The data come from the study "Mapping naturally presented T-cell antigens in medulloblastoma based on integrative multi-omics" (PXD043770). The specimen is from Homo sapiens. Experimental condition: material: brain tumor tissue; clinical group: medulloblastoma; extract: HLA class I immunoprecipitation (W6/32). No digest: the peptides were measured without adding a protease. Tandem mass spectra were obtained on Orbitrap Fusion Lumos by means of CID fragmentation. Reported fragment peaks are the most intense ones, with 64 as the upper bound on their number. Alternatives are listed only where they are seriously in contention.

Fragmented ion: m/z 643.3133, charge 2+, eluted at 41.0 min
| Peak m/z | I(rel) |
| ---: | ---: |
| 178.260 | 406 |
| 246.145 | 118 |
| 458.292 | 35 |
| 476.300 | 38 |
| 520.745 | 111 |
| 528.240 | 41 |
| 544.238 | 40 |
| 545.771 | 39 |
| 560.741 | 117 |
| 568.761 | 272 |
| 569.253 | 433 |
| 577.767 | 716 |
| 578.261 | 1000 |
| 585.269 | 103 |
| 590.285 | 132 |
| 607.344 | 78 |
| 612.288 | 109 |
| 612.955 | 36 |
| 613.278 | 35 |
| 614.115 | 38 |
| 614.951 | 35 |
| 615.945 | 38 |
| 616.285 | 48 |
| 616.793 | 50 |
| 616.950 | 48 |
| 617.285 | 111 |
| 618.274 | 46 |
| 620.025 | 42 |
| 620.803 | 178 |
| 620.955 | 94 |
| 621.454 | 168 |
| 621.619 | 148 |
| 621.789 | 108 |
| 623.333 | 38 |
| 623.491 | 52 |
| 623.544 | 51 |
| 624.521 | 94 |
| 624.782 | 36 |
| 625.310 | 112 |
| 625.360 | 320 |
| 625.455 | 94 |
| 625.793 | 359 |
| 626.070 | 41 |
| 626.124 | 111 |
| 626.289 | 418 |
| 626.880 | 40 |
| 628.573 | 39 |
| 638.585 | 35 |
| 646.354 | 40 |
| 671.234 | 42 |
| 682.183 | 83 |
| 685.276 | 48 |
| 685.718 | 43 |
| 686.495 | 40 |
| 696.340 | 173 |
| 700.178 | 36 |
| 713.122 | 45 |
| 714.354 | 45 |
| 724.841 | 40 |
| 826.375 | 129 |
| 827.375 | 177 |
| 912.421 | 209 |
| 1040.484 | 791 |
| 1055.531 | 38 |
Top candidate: TEM(+15.99)LVHNAQNL
P(correct): 98%
Other candidates: none close
PTMs: oxidation on M3 | Molecular formula: C53H88N16O19S | Theoretical neutral mass: 1284.6132 Da | Matched intensity: 34% | Bond coverage: 5 of 10 | Order taken from the database: T1-E2, M3-V5, H6-A8
Ions assigned: 246.145 (y2), 696.340 (y6), 1055.531 (y9), 590.285 (b5), 912.421 (b8), 1040.484 (b9), 520.745 (b9²⁺), 577.767 (b10²⁺), 568.761 (b10-H2O²⁺), 569.253 (b10-NH3²⁺)